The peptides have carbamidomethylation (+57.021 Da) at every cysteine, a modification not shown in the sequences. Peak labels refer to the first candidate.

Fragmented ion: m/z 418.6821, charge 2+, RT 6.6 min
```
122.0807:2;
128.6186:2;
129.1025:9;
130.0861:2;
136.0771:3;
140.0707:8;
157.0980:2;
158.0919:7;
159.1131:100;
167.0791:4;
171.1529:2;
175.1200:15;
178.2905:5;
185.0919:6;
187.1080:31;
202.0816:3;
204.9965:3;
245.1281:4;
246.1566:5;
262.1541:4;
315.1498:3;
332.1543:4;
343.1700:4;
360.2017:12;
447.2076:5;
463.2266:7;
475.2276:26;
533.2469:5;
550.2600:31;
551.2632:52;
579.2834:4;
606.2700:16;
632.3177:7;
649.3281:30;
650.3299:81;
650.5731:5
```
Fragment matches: {"y4": 475.2276, "y5": 606.2700, "y1": 175.1200, "y3": 360.2017, "y1-NH3": 158.0919, "y2": 246.1566, "y3-NH3": 343.1700}
Hits: {"ETMDNAR": "almost certain, 99%"}
Molecular formula: C31H53N11O14S
Calculated mass: 835.3494 Da
Precursor error: +0.3 ppm
Explained intensity: 16%
Bond coverage: 5 of 6
Protein match: Macrophage mannose receptor 1 (Mrc1, Q61830)

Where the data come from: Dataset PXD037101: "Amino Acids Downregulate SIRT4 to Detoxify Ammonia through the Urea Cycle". Sample: Mus musculus. Sample details: material: liver; extract: carbamyl-lysine peptide immunoenrichment. Protein cleavage by trypsin. Measured on Orbitrap Fusion Lumos (HCD).